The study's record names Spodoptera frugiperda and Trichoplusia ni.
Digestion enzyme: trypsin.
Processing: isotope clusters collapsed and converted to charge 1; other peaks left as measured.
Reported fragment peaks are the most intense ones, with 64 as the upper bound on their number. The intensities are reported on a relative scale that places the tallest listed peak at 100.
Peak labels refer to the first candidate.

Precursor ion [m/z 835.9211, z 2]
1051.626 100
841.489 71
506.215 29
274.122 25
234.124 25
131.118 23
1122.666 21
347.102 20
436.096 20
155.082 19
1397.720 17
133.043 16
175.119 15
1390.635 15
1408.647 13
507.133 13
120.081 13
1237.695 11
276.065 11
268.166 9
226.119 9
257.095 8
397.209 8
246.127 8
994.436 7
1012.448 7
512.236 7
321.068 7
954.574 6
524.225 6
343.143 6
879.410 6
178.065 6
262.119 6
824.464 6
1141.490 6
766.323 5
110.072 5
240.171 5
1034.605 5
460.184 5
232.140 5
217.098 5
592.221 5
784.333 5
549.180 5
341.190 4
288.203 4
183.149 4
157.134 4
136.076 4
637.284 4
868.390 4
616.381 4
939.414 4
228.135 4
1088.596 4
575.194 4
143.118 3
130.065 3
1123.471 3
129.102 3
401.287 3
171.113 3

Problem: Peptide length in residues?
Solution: Length: 14 residues.

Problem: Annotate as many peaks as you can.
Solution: 133.043 immonium C(cam); 175.119 y1; 226.119 internal PQ; 246.127 a2; 274.122 b2; 276.065 internal C(cam)D; 288.203 y2; 321.068 internal C(cam)C(cam); 347.102 internal C(cam)DA; 397.209 internal DAPL; 401.287 y3; 436.096 internal C(cam)C(cam)D; 507.133 internal C(cam)C(cam)DA; 549.180 b4; 616.381 y5; 824.464 y7-NH3; 841.489 y7; 954.574 y8; 1034.605 y9-NH3; 1051.626 y9; 1122.666 y10; 1237.695 y11; 1397.720 y12

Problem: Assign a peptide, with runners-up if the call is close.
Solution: LC(cam)C(cam)DAPLPQNTLLR [near certain, 99%]

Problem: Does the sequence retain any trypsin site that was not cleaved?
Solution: No missed cleavages.

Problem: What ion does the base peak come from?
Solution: m/z 1051.626 is due to y9, that is, the last 9 residues (PLPQNTLLR), charge 1+.